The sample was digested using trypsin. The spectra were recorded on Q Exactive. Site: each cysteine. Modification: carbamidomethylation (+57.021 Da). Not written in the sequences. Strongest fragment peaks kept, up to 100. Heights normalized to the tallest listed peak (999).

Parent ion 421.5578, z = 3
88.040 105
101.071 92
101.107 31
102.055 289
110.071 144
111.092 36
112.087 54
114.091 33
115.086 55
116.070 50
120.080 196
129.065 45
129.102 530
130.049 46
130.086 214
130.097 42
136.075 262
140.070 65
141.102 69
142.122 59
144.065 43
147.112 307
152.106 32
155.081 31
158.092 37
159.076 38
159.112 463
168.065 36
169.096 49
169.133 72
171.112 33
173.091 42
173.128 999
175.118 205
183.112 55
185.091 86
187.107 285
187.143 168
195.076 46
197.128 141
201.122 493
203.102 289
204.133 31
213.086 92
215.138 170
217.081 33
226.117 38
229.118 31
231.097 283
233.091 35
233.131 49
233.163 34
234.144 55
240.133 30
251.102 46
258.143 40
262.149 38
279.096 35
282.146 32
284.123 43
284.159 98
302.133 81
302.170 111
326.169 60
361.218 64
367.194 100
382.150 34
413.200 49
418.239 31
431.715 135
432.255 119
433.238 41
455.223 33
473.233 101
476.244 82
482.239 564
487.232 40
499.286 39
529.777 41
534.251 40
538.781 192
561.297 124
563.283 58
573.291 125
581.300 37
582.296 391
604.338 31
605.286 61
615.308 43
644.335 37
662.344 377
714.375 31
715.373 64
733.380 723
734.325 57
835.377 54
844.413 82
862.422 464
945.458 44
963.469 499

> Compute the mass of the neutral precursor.
The calculation (m/z − 1.00728) × 3 returns 1261.652 Da.

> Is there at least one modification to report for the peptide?
No modification to report.

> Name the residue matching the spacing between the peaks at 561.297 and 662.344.
The difference is 101.047, which corresponds to threonine (T), residue mass 101.048.

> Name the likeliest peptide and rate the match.
VSLTEATEREK
ID confidence: 99%

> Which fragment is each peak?
mz,ion
173.128,int(SL-CO)
733.380,y6
482.239,y8++
129.102,y1-H2O
963.469,y8
201.122,int(SL)
862.422,y7
159.112,a2
582.296,y10++
662.344,y5
147.112,y1
203.102,int(TE-CO)
102.055,imm. E
187.107,b2
231.097,int(TE)
130.086,y1-NH3
538.781,y9++
215.138,int(LT)
187.143,int(LT-CO)
197.128,int(LT-H2O)
431.715,y7++
573.291,y10-H2O++
561.297,y4
432.255,y3
302.170,int(SLT)
473.233,y8-H2O++
367.194,y6++
284.159,int(SLT-H2O)
213.086,int(TE-H2O)
844.413,y7-H2O
302.133,int(TEA)
715.373,y6-H2O
183.112,int(SL-H2O)
112.087,imm. R-NH3
169.096,b2-H2O
945.458,y8-H2O
284.123,int(TEA-H2O)
173.091,int(AT)
529.777,y9-H2O++
258.143,y2-H2O
644.335,y5-H2O
101.107,imm. K
155.081,int(AT-H2O)

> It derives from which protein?
Interferon-induced GTP-binding protein Mx (MX1, A0A671ULV6), residues 317 to 327; number of other genes with the same peptide: 3.

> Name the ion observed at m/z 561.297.
The annotation at m/z 561.297 is y4, which stands for the last 4 residues (EREK), charge 1+.

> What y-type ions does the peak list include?
y1, y3, y4, y5, y6, y7, y8, y9 and y10.